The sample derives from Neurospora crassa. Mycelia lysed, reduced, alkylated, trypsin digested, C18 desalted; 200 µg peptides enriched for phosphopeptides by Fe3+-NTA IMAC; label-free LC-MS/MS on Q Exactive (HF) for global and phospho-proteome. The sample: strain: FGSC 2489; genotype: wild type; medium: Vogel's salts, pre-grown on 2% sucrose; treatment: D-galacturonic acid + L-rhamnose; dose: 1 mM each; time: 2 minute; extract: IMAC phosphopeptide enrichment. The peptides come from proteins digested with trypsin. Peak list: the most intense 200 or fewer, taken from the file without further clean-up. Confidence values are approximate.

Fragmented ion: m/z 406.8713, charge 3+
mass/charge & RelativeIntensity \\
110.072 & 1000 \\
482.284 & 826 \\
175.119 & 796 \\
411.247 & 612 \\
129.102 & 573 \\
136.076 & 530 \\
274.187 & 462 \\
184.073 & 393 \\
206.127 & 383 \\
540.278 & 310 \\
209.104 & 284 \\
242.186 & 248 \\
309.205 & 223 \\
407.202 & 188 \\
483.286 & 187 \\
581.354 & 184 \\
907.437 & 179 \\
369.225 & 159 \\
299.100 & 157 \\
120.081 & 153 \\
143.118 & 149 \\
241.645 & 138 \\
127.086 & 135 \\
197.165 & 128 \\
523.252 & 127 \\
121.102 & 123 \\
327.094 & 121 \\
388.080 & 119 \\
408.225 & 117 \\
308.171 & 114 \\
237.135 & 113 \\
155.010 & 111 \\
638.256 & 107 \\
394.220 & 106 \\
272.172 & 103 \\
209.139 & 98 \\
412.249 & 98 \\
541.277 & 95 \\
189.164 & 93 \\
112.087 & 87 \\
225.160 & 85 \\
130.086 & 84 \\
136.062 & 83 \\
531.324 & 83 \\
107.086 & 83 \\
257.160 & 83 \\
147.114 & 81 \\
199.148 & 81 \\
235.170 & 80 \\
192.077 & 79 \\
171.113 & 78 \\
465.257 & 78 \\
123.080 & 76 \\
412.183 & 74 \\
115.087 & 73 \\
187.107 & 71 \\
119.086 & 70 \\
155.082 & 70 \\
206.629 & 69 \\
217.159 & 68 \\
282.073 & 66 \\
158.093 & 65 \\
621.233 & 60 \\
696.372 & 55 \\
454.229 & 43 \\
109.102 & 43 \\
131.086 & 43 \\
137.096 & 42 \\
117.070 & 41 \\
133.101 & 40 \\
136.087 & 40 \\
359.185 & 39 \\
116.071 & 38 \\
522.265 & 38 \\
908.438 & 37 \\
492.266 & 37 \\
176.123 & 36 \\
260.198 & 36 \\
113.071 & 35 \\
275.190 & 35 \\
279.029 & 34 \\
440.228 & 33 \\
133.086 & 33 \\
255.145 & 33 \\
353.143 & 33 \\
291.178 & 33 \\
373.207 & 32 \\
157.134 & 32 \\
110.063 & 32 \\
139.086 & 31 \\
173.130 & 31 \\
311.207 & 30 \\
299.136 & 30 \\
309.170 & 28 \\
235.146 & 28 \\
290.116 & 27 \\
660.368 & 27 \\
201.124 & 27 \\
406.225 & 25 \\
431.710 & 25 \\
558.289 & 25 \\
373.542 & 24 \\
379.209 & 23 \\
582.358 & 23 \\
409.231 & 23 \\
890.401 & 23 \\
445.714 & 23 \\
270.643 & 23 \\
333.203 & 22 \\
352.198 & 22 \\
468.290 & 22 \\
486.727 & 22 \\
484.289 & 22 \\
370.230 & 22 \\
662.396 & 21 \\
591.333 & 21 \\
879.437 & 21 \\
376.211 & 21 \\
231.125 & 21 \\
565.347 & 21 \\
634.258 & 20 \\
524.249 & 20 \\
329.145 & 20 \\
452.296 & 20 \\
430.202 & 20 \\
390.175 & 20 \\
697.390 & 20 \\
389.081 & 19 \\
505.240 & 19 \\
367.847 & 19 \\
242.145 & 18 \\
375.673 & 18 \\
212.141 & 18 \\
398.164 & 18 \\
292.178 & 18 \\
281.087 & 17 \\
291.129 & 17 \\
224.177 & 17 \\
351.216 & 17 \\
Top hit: KLS[+79.9663]NDVAHVR, probability 99%
Molecular formula: C48H84N17O18P | Calculated mass: 1217.5918 Da | Explained intensity: 52% | Bond coverage: 7 of 9 | Protein match: CP2 transcription factor (csp-2, V5IKI9) | Location: 447-456 | Species: Neurospora crassa | Neutral mass: 1217.592 Da | Stretches of unproven order: K1-L2, S3-N4
Fragment annotation: y1 175.12 | y2 274.19 | y3 411.25 | y3++ 206.13 | y4 482.28 | y4++ 241.65 | y5 581.35 | y5++ 291.18 | y6 696.37 | b2 242.19 | b5 638.26 | y1-NH3 158.09 | y2-NH3 257.16 | y3-NH3 394.22 | y4-NH3 465.26 | y8-H3PO4 879.44 | y8-H3PO4++ 440.23 | b2-H2O 224.18 | b2-NH3 225.16 | b3-H3PO4 311.21 | b5-H3PO4 540.28 | b5-NH3 621.23 | b5-H3PO4++ 270.64 | internal VA-CO 143.12 | internal VA 171.11 | internal AH 209.10 | internal HV-CO 209.14 | internal HV 237.14 | internal VAH 308.17 | internal NDV 329.15 | imm. H 110.07 | imm. R-NH3 112.09 | y1 isotope 176.12 | y3++ isotope 206.63 | y4++ isotope 242.15 | y2 isotope 275.19 | y3 isotope 412.25 | y4 isotope 483.29 | y4 2nd isotope 484.29 | b5-H3PO4 isotope 541.28 | y5 isotope 582.36